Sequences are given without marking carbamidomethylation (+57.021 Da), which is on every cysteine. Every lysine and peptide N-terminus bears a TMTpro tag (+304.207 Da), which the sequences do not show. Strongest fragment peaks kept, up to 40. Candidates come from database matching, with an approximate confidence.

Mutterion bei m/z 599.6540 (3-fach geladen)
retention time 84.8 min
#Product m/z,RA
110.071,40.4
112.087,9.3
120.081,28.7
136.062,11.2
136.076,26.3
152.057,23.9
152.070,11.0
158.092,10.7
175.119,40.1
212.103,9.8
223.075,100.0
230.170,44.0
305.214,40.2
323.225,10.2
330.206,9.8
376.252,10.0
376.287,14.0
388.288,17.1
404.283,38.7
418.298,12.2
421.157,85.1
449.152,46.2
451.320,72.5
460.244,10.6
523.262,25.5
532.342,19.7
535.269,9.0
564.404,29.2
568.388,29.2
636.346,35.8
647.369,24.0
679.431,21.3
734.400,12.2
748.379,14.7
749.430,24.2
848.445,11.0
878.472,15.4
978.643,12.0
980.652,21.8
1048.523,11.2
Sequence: VQDSNAEILANYR
How sure: almost certain, 99%
Theoretical neutral mass: 1795.9389 Da | Matched intensity: 35% | Cleavages seen: 10 of 12 | Neutral mass: 1795.940 Da
Peak annotations: 112.09 imm R-NH3 | 136.08 imm Y | 158.09 y1-NH3 | 175.12 y1 | 305.21 cleaved tag | 376.29 a1 | 404.28 b1 | 523.26 y4 | 532.34 b2 | 636.35 y5 | 647.37 b3 | 734.40 b4 | 749.43 y6 | 848.45 b5 | 878.47 y7 | 1048.52 b7

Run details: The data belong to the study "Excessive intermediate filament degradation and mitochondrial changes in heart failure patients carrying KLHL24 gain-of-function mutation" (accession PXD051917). Species: Homo sapiens. The study asks how a gain-of-function mutation in the ubiquitin ligase adaptor KLHL24 causes heart failure. It compares patient-derived induced pluripotent stem cell cardiomyocytes carrying the mutation with gene-repaired isogenic controls by TMT proteomics, and patient left ventricle tissue with control tissue by label-free proteomics. Cardiomyocytes were lysed in SDS, reduced, alkylated, digested with trypsin, labelled with TMTpro, pooled and split into 20 high-pH fractions. FFPE heart tissue was digested label-free. Both were run on nanoLC C18 with Orbitrap Exploris 480 DDA. Digestion was done with trypsin. Run on Orbitrap Exploris 480, fragmented with HCD.